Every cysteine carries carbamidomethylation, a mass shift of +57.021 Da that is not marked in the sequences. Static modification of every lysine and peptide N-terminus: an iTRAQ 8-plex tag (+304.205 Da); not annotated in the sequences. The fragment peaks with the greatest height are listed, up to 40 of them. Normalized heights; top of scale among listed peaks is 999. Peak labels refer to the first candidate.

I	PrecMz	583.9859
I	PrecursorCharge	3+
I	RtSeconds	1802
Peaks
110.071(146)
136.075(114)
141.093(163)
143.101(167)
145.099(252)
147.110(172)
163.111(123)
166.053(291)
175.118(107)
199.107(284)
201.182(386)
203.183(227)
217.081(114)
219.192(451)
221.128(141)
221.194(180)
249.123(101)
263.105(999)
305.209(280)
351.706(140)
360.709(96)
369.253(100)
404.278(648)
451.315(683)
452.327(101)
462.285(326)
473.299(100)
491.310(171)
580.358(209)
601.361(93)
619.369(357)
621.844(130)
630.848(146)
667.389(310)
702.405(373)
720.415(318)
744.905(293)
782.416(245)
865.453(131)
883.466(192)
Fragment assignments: y1 (451.315) | y2 (580.358) | y3 (667.389) | y4 (782.416) | y5 (883.466) | b1 (404.278) | b2 (491.310) | b3 (619.369) | b4 (720.415) | y5-H2O (865.453) | b2-H2O (473.299) | b3-H2O (601.361) | b4-H2O (702.405) | intact tag (305.209)
Shortlist: {"VSQTFTDSEK": 0.99}
Theoretical neutral mass: 1748.9406 Da; Error: -2.7 ppm; Matched intensity: 42%; Cleavages seen: 9 of 9; Observed mass: 1748.936 Da

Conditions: Organism of origin: Penaeus vannamei. Experimental condition: material: hepatopancreas; treatment: white spot syndrome virus infection; time: 12 h post infection. Protein digestion was performed with trypsin. MS used: Q Exactive HF.